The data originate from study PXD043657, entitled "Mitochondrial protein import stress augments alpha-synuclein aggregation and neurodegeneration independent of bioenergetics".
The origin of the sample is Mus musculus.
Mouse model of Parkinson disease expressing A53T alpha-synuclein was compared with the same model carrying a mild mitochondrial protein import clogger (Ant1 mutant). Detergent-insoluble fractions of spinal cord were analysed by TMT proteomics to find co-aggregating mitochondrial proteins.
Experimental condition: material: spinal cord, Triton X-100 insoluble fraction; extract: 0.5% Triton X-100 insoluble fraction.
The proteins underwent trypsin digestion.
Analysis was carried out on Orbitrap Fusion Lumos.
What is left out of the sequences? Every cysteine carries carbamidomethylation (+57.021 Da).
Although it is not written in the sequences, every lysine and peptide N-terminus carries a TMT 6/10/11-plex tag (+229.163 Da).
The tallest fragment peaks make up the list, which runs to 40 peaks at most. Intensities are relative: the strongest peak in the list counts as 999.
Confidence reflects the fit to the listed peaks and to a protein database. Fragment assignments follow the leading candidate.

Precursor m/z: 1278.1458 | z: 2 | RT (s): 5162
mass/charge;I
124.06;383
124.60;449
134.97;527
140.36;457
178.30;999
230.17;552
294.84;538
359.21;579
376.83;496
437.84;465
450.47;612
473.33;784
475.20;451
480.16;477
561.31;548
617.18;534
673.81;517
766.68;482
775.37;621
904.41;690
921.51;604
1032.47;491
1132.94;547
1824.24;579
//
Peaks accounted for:
473.33	y2
359.21	b1
775.37	b5
904.41	b6
1032.47	b7
561.31	a3
230.17	cleaved tag
Best candidate: ETEGEEQAQYLQVTSCPK - strong
Modifications: only the fixed ones
Calculated monoisotopic mass: 2554.2627 Da
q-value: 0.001
Protein match: Potassium voltage-gated channel subfamily A member 2 (Kcna2, P63141)
Position in protein: 420-437